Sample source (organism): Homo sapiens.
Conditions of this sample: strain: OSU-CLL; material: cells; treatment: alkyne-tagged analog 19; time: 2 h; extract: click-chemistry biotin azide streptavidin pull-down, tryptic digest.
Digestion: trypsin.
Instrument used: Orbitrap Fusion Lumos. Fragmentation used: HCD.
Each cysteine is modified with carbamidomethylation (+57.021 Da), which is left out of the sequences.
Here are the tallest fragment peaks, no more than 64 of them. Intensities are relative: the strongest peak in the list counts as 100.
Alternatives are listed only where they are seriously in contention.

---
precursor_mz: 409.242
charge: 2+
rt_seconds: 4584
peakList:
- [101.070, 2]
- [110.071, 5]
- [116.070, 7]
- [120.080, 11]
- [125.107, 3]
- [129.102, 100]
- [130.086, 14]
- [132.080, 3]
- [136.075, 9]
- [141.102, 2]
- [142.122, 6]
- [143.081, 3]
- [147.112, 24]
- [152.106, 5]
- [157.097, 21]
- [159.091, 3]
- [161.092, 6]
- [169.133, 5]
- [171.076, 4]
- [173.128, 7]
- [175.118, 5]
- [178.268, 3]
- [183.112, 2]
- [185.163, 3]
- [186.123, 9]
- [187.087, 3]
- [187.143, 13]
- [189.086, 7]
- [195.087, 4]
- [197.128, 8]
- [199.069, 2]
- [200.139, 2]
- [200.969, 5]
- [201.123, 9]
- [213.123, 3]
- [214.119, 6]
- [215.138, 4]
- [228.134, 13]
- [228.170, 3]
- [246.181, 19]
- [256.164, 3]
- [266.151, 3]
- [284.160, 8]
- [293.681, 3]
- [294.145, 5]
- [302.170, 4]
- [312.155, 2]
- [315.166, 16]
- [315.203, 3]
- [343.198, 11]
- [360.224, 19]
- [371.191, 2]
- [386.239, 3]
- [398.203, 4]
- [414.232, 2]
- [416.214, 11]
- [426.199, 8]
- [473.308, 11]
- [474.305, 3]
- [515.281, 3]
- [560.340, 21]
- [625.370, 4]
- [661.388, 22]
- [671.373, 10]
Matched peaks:
147.112	y1+
246.181	y2+
360.224	y3+
473.308	y4+
560.340	y5+
661.388	y6+
157.097	b1+
671.373	b6+
130.086	y1-NH3+
228.170	y2-H2O+
343.198	y3-NH3+
129.102	a1+
161.092	int TS-CO
171.076	int TS-H2O
173.128	int SL-CO
183.112	int SL-H2O
186.123	int NV-CO
189.086	int TS
200.139	int LN-CO
201.123	int SL
214.119	int NV
228.134	int LN
284.160	int TSL-H2O
302.170	int TSL
315.166	int SLN
414.232	int SLNV
416.214	int TSLN
Likeliest peptide: [Carbamyl]-LTSLNVK - 90%
Share of listed intensity explained: 70%
Precursor neutral mass: 816.469 Da